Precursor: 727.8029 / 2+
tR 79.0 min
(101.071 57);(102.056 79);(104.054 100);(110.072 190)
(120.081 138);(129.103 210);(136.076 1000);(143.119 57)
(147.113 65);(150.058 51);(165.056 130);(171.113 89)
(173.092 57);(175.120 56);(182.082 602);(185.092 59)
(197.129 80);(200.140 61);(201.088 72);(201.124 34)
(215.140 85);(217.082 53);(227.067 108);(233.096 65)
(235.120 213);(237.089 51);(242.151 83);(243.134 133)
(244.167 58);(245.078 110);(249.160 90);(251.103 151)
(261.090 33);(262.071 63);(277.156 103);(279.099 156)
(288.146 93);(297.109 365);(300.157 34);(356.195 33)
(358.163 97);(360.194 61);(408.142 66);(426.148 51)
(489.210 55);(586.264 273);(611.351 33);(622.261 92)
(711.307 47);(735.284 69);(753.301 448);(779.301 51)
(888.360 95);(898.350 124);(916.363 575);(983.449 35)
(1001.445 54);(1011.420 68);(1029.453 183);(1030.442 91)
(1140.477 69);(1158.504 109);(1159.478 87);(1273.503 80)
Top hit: HPASDGGMYIEDY (prob. 0.99)
Elemental formula: C63H87N15O23S; Theoretical neutral mass: 1453.5820 Da; Share of listed intensity explained: 67%; Backbone bonds with an ion: 7 of 12; Species: Nematostella vectensis; Observed mass: 1453.591 Da; Termini: one end was not made by the enzyme; Order taken from the database: H1-P2, A3-G7
Fragment matches: y1+ (182.082), y2+ (297.109), y3+ (426.148), b2+ (235.120), b7+ (622.261), b8+ (753.301), b9+ (916.363), b10+ (1029.453), b11+ (1158.504), b12+ (1273.503), y2-H2O+ (279.099), y3-H2O+ (408.142), b3-H2O+ (288.146), b8-H2O+ (735.284), b9-H2O+ (898.350), b11-H2O+ (1140.477), int. IE-CO (215.140), int. ED-CO (217.082), int. ED-H2O (227.067), int. IE (243.134), int. ED (245.078), int. YI-CO (249.160), int. YI (277.156), int. IED (358.163), Imm-E (102.056), Imm-M (104.054), Imm-H (110.072), Imm-Y (136.076)

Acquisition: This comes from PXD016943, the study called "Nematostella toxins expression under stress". The sample was prepared from Nematostella vectensis. Conditions of this sample: material: whole polyps (3 females pooled); strain: North Carolina population; treatment: control (20 °C, normal conditions). Digest: trypsin. Instrument used: Q Exactive. Fragmentation used: HCD.